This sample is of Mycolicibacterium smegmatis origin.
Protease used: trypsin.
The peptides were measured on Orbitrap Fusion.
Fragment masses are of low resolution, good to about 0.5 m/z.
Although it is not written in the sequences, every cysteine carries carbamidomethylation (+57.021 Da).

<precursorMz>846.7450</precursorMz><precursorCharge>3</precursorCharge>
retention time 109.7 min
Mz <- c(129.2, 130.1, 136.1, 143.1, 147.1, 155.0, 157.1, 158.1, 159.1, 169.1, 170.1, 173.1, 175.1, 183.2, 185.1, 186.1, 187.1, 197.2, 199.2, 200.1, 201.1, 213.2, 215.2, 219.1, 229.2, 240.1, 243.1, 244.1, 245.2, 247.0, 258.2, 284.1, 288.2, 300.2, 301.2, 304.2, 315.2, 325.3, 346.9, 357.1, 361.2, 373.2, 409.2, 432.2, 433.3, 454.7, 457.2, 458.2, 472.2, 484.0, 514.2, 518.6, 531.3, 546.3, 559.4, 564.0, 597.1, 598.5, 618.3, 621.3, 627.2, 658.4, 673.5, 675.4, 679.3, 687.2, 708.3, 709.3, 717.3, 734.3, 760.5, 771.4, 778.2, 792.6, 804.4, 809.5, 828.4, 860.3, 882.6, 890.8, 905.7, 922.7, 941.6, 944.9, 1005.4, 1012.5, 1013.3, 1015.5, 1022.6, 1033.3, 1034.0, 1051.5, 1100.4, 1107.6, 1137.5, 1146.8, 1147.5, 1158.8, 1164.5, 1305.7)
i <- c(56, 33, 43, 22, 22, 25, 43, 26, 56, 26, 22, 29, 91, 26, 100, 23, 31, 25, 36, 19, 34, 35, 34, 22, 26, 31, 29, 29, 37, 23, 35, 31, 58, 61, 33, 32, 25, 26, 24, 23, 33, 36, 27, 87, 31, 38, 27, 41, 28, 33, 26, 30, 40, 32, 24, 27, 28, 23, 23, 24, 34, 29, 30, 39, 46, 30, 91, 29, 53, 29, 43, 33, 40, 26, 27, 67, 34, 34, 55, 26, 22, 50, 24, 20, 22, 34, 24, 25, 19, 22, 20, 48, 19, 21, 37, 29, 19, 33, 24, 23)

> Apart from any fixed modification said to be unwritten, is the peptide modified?
No, there is none to report.

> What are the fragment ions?
175.1: y1; 304.2: y2; 433.3: y3; 621.3: y5; 708.3: y6; 809.5: y7; 1051.5: y9; 1164.5: y10; 627.2: y16³⁺; 157.1: y1-H2O; 357.1: b4-H2O; 458.2: b5-H2O; 709.3: y6 isotope

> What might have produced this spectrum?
{"GTDTTIAWKGDEVIELTSSTEER": "99%"}

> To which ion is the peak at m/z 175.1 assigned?
You are looking at y1 at m/z 175.1, which corresponds to the last residue (R), charge 1+.